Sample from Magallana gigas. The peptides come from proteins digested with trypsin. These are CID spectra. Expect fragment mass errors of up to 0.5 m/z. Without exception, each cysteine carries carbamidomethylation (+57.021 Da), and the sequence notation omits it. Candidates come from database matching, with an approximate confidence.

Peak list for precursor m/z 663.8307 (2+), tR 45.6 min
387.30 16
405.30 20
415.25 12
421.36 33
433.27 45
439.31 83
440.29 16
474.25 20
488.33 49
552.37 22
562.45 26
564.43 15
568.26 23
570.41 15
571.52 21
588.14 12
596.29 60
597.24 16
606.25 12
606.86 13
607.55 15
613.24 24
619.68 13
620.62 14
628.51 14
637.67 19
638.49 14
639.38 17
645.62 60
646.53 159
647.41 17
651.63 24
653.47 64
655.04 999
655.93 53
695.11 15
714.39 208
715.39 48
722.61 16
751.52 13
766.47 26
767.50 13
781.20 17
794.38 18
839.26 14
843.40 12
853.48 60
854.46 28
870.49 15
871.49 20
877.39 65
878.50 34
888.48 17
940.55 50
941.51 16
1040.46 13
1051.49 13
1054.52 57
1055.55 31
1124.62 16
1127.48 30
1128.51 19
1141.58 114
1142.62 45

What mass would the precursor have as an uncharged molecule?
1325.647 Da [(m/z − 1.00728) × 2].

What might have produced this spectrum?
NASNSSITIYEK (99%)

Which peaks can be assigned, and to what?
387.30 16 unassigned
405.30 20 unassigned
415.25 12 unassigned
421.36 33 unassigned
433.27 45 unassigned
439.31 83 y3
440.29 16 y3 isotope
474.25 20 b5
488.33 49 unassigned
552.37 22 y4
562.45 26 unassigned
564.43 15 unassigned
568.26 23 unassigned
570.41 15 unassigned
571.52 21 y10²⁺
588.14 12 unassigned
596.29 60 unassigned
597.24 16 unassigned
606.25 12 unassigned
606.86 13 unassigned
607.55 15 unassigned
613.24 24 unassigned
619.68 13 unassigned
620.62 14 unassigned
628.51 14 unassigned
637.67 19 unassigned
638.49 14 unassigned
639.38 17 unassigned
645.62 60 unassigned
646.53 159 unassigned
647.41 17 unassigned
651.63 24 unassigned
653.47 64 y5
655.04 999 p-H2O²⁺
655.93 53 unassigned
695.11 15 unassigned
714.39 208 unassigned
715.39 48 unassigned
722.61 16 unassigned
751.52 13 unassigned
766.47 26 y6
767.50 13 y6 isotope
781.20 17 unassigned
794.38 18 unassigned
839.26 14 unassigned
843.40 12 unassigned
853.48 60 y7
854.46 28 y7 isotope
870.49 15 unassigned
871.49 20 unassigned
877.39 65 unassigned
878.50 34 unassigned
888.48 17 unassigned
940.55 50 y8
941.51 16 y8 isotope
1040.46 13 unassigned
1051.49 13 unassigned
1054.52 57 y9
1055.55 31 y9 isotope
1124.62 16 unassigned
1127.48 30 unassigned
1128.51 19 unassigned
1141.58 114 y10
1142.62 45 y10 isotope